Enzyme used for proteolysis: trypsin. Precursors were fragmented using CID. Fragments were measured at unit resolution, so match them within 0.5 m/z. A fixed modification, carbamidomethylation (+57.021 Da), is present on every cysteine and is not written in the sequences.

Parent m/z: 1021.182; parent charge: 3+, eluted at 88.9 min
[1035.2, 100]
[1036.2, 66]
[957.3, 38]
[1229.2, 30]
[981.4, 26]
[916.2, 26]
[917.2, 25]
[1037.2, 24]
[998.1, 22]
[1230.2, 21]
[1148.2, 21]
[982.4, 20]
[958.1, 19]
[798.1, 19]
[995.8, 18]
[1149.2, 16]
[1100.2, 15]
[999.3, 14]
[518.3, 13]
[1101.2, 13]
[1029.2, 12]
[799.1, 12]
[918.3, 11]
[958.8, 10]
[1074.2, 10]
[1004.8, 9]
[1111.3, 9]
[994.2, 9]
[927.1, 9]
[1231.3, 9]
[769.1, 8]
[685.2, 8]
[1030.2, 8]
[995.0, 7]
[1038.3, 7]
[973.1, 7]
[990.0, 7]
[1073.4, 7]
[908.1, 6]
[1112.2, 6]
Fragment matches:
1035.2  y9
1148.2  y10
981.4  y19^2
1073.4  y21^2
769.1  b8
916.2  b9
1029.2  b10
1100.2  b11
1229.2  b12
957.3  b20^2
1111.3  b23^2
1004.8  b21-H2O^2
1030.2  b10 isotope
1036.2  y9 isotope
1101.2  b11 isotope
1149.2  y10 isotope
1230.2  b12 isotope
Leading candidate: EGPETIAAFIAEPVM[Oxidation]GAGGVIPPPATYFDK (tentative, 60%); none of these (tentative, 40%)
Precursor neutral mass: 3060.524 Da